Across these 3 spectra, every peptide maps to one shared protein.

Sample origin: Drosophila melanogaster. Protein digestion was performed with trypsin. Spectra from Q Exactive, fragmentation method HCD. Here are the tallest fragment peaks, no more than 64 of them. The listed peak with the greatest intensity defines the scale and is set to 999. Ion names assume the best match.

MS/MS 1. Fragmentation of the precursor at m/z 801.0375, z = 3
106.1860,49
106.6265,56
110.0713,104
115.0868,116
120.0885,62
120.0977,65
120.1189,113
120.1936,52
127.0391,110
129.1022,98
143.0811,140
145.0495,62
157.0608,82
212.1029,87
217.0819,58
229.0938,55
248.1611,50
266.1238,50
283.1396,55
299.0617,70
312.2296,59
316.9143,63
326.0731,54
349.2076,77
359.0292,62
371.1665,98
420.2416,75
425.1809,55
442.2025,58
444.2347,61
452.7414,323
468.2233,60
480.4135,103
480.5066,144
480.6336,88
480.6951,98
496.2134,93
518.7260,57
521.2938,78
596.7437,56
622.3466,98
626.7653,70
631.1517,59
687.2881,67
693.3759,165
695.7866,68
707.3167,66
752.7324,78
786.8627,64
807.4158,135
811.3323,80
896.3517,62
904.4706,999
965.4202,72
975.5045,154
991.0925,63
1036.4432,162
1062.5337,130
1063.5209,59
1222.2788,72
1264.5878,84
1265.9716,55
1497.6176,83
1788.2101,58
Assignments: y2 (248.1611) | y3 (349.2076) | y4 (420.2416) | y5 (521.2938) | y6 (622.3466) | y7 (693.3759) | y8 (807.4158) | y9 (904.4706) | y9^2+ (452.7414) | y10 (975.5045) | y11 (1062.5337) | y13 (1264.5878) | b2 (143.0811) | b4 (371.1665) | b5 (442.2025) | b8 (707.3167) | b11 (965.4202) | b12 (1036.4432) | b12^2+ (518.7260) | b14^2+ (626.7653) | b17 (1497.6176) | y1-18 (129.1022) | y9-17^2+ (444.2347) | b5-17 (425.1809) | b6-17 (496.2134) | a2 (115.0868) | int. PN (212.1029) | int. TD (217.0819) | int. NN (229.0938) | int. AGH (266.1238) | int. APN (283.1396) | Imm-H (110.0713)
Possible sequences:
#1 AANNAAGHGSNATDSSAPNATTATTK (99%)

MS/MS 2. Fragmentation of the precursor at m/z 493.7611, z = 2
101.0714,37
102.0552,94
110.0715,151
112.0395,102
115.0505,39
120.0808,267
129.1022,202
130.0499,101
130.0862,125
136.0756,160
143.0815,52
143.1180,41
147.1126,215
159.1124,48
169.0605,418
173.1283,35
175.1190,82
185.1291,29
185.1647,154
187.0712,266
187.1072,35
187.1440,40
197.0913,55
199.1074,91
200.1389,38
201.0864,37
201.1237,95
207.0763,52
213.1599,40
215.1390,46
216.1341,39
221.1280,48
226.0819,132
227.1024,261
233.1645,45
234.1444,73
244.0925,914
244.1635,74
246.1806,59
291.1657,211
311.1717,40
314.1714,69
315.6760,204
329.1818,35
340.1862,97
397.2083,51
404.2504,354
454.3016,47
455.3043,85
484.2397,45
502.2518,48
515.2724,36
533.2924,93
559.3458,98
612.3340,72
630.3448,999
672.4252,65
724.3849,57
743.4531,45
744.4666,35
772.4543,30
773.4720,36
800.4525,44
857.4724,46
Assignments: y1 (147.1126) | y2 (234.1444) | y3 (291.1657) | y4 (404.2504) | y5 (533.2924) | y6 (630.3448) | y6^2+ (315.6760) | y8 (800.4525) | y9 (857.4724) | b1 (130.0499) | b2 (187.0712) | b3 (244.0925) | y1-18 (129.1022) | y1-17 (130.0862) | y2-18 (216.1341) | y6-18 (612.3340) | b2-18 (169.0605) | b3-18 (226.0819) | a1 (102.0552) | int. GG (115.0505) | int. PE-28 (199.1074) | int. PE (227.1024) | int. LPE (340.1862) | int. GLPE (397.2083) | int. PELGS (484.2397)
Possible sequences:
#1 (ac)-SGGLPELGSK (99%)

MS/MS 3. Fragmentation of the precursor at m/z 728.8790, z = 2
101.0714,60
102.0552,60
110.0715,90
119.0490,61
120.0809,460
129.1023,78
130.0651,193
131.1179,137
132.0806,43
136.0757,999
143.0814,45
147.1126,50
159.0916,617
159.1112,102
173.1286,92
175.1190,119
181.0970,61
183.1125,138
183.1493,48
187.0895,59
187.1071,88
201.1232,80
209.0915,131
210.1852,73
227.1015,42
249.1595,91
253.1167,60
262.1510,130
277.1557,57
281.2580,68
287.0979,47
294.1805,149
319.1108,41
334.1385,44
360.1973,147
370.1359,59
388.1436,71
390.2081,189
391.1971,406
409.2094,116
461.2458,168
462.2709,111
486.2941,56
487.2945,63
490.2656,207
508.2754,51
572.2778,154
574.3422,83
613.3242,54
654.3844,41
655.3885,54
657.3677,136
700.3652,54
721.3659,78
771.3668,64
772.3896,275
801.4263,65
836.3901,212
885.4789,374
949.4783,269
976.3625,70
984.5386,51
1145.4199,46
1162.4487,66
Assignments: y1 (175.1190) | y2 (262.1510) | y4 (390.2081) | y5 (461.2458) | y7 (721.3659) | y8 (836.3901) | y9 (949.4783) | b2 (209.0915) | b4 (409.2094) | b5 (508.2754) | y7-64 (657.3677) | y8-64 (772.3896) | y9-64 (885.4789) | b4-18 (391.1971) | b5-18 (490.2656) | a2 (181.0970) | a3 (294.1805) | Imm-Q (101.0714)
Possible sequences:
#1 (pyro)-QPISVLDM(ox)LAGASR (99%)

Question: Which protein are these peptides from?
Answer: Trailer hitch, isoform H (tral, M9PF20).

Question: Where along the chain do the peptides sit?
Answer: SGGLPELGSK (2-11), QPISVLDMLAGASR (206-219), AANNAAGHGSNATDSSAPNATTATTK (615-640).

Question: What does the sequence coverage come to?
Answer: 8% of the sequence (50 out of 657 residues).